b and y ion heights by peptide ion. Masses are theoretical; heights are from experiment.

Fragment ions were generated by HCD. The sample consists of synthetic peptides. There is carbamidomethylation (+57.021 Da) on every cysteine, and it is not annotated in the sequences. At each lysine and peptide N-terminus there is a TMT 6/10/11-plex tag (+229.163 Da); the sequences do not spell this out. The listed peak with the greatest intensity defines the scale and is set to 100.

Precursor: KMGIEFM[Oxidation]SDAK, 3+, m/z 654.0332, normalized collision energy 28
509.312,100% b5^2 | 649.372,80% y4 | 447.313,69% y2 | 582.846,65% b6^2 | 656.364,49% b7^2
757.393,37% b9^2 | 444.791,30% b4^2 | 562.340,22% y3 | 376.276,21% y1 | 699.880,14% b8^2
388.249,13% b3^2 | 796.407,11% y5 | 359.738,8% b2^2 | 294.218,7% b1^2 | 943.476,7% y6
472.241,6% y6^2 | 792.912,6% b10^2 | 1017.617,6% b5 | 398.707,5% y5^2 | 587.428,5% b1
888.574,5% b4 | 775.490,3% b3 | 536.763,2% y7^2 | 718.469,2% b2 | 1072.518,2% y7
1164.685,2% b6

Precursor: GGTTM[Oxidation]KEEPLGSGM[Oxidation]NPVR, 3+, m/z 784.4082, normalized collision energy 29
654.847,100% b8^2 | 1043.530,72% y10 | 175.119,48% y1 | 590.326,28% b7^2 | 759.916,28% b10^2
371.240,21% y3 | 990.992,21% b15^2 | 833.393,17% y8 | 1172.573,17% y11 | 525.805,14% b6^2
1089.053,14% b17^2 | 485.283,10% y4 | 788.426,10% b11^2 | 831.942,10% b12^2 | 860.453,10% b13^2
287.192,7% b1 | 445.261,7% b3 | 522.269,7% y10^2 | 546.308,7% b4 | 689.340,7% y6
703.374,7% b9^2 | 776.372,7% y7 | 829.940,7% y13^2 | 933.971,7% b14^2 | 946.477,7% y9
1301.615,7% y12 | 1308.687,7% b8 | 344.213,3% b2 | 632.318,3% y5 | 693.344,3% b5

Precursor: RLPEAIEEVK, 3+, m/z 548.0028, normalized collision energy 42
376.276,100% y1 | 363.229,79% b4^2 | 475.344,54% y2 | 398.748,44% b5^2 | 733.429,41% y4
604.387,36% y3 | 519.811,28% b7^2 | 725.451,26% b4 | 386.271,24% b1 | 193.639,22% b1^2
796.488,20% b5 | 584.332,19% b8^2 | 455.290,13% b6^2 | 846.513,6% y5 | 499.355,5% b2
917.551,5% y6 | 1038.615,5% b7 | 298.708,4% b3^2 | 909.572,4% b6 | 1167.657,4% b8
250.181,3% b2^2 | 633.866,2% b9^2 | 1143.646,2% y8 | 238.176,1% y2^2 | 1256.730,1% y9

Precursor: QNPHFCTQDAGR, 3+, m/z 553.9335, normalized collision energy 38
472.272,100% b2 | 303.178,43% y3 | 954.410,42% y8 | 353.695,40% b4^2 | 807.341,38% y7
647.311,23% y6 | 706.383,16% b4 | 358.229,14% b1 | 569.324,14% b3 | 120.081,12% Imm-F
427.230,12% b5^2 | 546.263,12% y5 | 175.119,11% y1 | 679.311,11% b9^2 | 507.245,9% b6^2
418.204,7% y4 | 594.764,5% y10^2 | 557.769,4% b7^2 | 1091.469,4% y9 | 232.140,3% y2
621.798,2% b8^2 | 853.452,2% b5 | 1188.521,2% y10 | 743.341,1% b11^2

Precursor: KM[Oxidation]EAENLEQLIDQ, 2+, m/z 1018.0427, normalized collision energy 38
710.381,100% b8^2 | 774.411,94% b9^2 | 589.318,63% b6^2 | 645.860,44% b7^2 | 262.103,30% y2
147.076,15% y1 | 587.428,14% b1 | 830.953,10% b10^2 | 1177.629,5% b6 | 375.187,4% y3
934.543,3% b4 | 1063.586,3% b5 | 1419.755,3% b8 | 863.506,2% b3 | 945.008,2% b12^2
1290.713,2% b7

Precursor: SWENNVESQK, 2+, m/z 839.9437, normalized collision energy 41
317.202,100% b1 | 860.410,62% b5 | 376.276,58% y1 | 591.366,50% y3 | 632.324,50% b3
746.367,43% b4 | 503.282,38% b2 | 720.409,30% y4 | 504.334,20% y2 | 959.478,18% b6
1088.521,15% b7 | 819.477,12% y5 | 933.520,8% y6 | 1047.563,7% y7 | 1175.553,5% b8
1303.612,3% b9 | 1362.685,2% y9